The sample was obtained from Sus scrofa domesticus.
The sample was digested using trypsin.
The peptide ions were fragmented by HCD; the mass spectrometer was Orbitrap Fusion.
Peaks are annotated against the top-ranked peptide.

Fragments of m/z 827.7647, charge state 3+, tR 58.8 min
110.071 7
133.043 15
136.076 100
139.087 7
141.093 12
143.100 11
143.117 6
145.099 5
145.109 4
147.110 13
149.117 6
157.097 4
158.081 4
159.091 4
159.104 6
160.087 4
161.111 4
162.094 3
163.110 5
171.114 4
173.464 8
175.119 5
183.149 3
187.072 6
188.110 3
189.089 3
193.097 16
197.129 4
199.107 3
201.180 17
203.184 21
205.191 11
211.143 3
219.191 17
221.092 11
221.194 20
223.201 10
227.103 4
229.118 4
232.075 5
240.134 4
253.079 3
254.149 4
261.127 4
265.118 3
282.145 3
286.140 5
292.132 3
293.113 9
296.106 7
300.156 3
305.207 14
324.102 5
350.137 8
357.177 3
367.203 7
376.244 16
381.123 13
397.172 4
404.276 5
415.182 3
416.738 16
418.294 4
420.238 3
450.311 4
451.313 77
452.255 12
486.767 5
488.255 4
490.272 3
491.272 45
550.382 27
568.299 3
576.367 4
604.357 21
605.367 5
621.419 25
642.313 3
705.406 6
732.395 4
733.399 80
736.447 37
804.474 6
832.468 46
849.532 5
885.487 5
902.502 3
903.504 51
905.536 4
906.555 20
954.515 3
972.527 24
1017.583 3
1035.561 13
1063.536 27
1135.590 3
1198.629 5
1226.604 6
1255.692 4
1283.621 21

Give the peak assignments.
133.043	immonium C(cam)
136.076	immonium Y
143.117	int VA-CO
171.114	int VA
187.072	int EG
193.097	int YG-CO
221.092	int YG
229.118	int DI
232.075	int AC[Carbamidomethyl]
265.118	int YE-CO
282.145	int EVA-H2O
286.140	int GID
293.113	int YE
296.106	int C[Carbamidomethyl]Y-CO
300.156	int EVA
324.102	int C[Carbamidomethyl]Y
357.177	int GIDA
376.244	b1
381.123	int C[Carbamidomethyl]YG
415.182	int EGID
451.313	y1
491.272	b2
550.382	y2
576.367	a3
604.357	b3
621.419	y3
705.406	a4
733.399	b4
736.447	y4
804.474	a5
832.468	b5
849.532	y5
885.487	b6-H2O
903.504	b6
906.555	y6
1017.583	y7-H2O
1063.536	b7
1226.604	b8
1255.692	y9
1283.621	b9

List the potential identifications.
[iTRAQ8plex]-ADIEVAC[Carbamidomethyl]YGYEGIDAVK[iTRAQ8plex]
How sure: 0.99